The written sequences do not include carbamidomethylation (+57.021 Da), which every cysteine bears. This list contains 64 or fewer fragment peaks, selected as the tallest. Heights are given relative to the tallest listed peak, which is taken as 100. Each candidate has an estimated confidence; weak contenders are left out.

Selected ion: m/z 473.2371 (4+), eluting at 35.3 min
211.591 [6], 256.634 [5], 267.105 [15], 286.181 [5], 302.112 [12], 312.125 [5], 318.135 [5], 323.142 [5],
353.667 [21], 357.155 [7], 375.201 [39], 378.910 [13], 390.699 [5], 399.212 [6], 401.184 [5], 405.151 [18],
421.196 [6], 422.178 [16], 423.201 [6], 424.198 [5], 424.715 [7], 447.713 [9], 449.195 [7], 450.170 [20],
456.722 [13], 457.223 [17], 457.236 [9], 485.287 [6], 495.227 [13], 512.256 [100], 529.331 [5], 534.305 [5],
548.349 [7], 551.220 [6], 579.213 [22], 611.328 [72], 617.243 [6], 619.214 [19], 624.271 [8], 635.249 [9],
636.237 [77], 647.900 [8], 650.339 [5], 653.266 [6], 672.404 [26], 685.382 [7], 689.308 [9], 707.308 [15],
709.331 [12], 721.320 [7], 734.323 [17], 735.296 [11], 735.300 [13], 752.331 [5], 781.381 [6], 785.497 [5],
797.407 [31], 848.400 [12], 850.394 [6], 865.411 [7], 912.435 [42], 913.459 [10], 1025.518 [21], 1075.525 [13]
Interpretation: QSNHEGVLIDWVHEAR - high
Mods: none
Chemical formula: C82H124N26O26
Monoisotopic mass: 1888.9180 Da
Bonds covered: 8 of 15
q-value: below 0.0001
Annotated peaks: {"y4 2+": 256.634, "internal DW": 302.112, "b6-H2O 2+": 318.135, "y3": 375.201, "y6-NH3 2+": 390.699, "y6 2+": 399.212, "internal DWV": 401.184, "internal HEGV": 423.201, "y7-H2O 2+": 447.713, "b4-H2O": 449.195, "b4-NH3": 450.170, "y7 2+": 456.722, "y4-NH3": 495.227, "y4": 512.256, "b5-NH3": 579.213, "y5": 611.328, "b6-H2O": 635.249, "b6-NH3": 636.237, "b6": 653.266, "b7-H2O": 734.323, "b7-NH3": 735.300, "b7": 752.331, "y6": 797.407, "b8-NH3": 848.400, "b8": 865.411, "y7": 912.435, "y8": 1025.518, "b10-H2O": 1075.525}

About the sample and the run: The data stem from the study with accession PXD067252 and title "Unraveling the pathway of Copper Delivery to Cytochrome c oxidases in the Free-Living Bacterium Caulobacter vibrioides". Species sampled: Caulobacter vibrioides NA1000. Experimental condition: strain: NA1000; material: whole cells. The protein sample was treated with trypsin for digestion. The mass spectrometer was timsTOF Pro.